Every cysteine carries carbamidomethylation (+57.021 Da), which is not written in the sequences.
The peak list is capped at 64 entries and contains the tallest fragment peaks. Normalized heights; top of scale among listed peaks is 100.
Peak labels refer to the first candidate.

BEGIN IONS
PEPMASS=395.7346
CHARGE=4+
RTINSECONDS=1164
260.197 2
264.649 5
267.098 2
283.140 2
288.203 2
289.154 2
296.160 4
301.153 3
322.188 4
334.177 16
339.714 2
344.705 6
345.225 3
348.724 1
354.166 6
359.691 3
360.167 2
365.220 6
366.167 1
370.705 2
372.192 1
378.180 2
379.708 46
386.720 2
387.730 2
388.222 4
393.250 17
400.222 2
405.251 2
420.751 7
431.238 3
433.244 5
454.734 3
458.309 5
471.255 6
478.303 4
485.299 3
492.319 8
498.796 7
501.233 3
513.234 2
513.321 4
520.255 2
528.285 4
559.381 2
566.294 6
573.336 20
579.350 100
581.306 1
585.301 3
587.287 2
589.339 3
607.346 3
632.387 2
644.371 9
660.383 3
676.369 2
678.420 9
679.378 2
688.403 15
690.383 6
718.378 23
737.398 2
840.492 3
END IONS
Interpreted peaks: 260.197 -> y2 +IK, 559.381 -> y5 +SVI, 348.724 -> y6^2 +H, 840.492 -> y8 +SG, 420.751 -> y8^2, 498.796 -> y10^2 +GV, 301.153 -> b3 +GKD, 400.222 -> b4 +V, 471.255 -> b5 +A, 678.420 -> y6-H2O, 339.714 -> y6-H2O^2, 283.140 -> b3-H2O
ID: GKDVAIGVSGHSVIIK
Conf.: high, 90%
Also possible: n/a
Elemental formula: C70H122N20O21 | Precursor error: -0.0 ppm | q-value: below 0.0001 | From protein: Type IV pilus biogenesis protein PilM (pilM, Q1D0B0) | Protein positions: 109-124 | Neutral mass: 1578.909 Da | Order taken from the database: G1-D3, G7-V8, S9-G10, S12-I14, I15-K16

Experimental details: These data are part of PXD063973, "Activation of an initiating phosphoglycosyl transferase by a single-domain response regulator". Sample source (organism): Myxococcus xanthus DK 1622. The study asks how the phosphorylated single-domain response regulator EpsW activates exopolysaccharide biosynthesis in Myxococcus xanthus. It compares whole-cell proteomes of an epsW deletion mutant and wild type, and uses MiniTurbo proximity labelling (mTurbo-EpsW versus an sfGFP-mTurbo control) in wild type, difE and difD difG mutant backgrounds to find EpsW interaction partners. The sample: strain: DK1622 background; material: cells. Protein digestion was performed with trypsin. The fragmentation method was HCD, and the measurements were made on Orbitrap Exploris 480.